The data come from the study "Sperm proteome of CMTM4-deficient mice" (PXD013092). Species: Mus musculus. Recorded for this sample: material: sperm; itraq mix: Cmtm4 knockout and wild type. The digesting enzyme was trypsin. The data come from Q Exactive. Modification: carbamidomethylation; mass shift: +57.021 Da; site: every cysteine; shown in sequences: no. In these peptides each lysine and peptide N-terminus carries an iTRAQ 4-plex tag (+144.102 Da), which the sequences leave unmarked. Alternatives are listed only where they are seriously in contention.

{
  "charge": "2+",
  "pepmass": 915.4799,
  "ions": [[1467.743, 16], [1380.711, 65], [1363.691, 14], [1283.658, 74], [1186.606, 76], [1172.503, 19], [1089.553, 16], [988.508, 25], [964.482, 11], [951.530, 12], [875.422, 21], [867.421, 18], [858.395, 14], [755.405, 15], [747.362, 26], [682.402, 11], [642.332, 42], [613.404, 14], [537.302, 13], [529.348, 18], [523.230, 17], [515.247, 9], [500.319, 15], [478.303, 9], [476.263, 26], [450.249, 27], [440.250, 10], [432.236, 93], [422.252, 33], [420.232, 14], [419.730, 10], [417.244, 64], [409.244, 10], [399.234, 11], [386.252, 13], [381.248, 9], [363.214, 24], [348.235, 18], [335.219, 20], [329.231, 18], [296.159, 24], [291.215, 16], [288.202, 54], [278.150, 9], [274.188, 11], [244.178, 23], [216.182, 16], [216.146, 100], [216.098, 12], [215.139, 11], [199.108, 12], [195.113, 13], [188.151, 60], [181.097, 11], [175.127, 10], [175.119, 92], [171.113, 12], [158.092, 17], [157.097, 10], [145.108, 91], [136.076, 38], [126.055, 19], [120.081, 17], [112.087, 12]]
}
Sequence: AFSPPPTLQSQDELR (prob. 0.99)
Modifications: only the fixed ones; Chemical formula: C78[13C]3H128N21[15N]O26; Monoisotopic mass: 1828.9441 Da; Bonds covered: 12 of 14; From protein: Stabilizer of axonemal microtubules 5 (Saxo5, G3XA23); Species: Mus musculus; Observed mass: 1828.945 Da
Peaks accounted for: b1 at 216.146, b3-H2O at 432.236, y1 at 175.119, cleaved tag at 145.108, y10 at 1186.606, y11 at 1283.658, y12 at 1380.711, y3 at 417.244, a1 at 188.151, y2 at 288.202, y11++ at 642.332, a3 at 422.252, b3 at 450.249, y6 at 747.362, y8 at 988.508, PPT internal at 296.159, b2 at 363.214, y7 at 875.422, a2 at 335.219, F immonium at 120.081, y1-NH3 at 158.092, y9 at 1089.553, y13 at 1467.743, y7-NH3 at 858.395, y12-NH3 at 1363.691, PP internal at 195.113, PPTLQ internal at 537.302, PT internal at 199.108, QS internal at 216.098, R-NH3 immonium at 112.087, PT-CO internal at 171.113, y3-H2O at 399.234, TL internal at 215.139, PT-H2O internal at 181.097, PPTL internal at 409.244, PTLQ internal at 440.250, y4-NH3 at 515.247, PPT-H2O internal at 278.150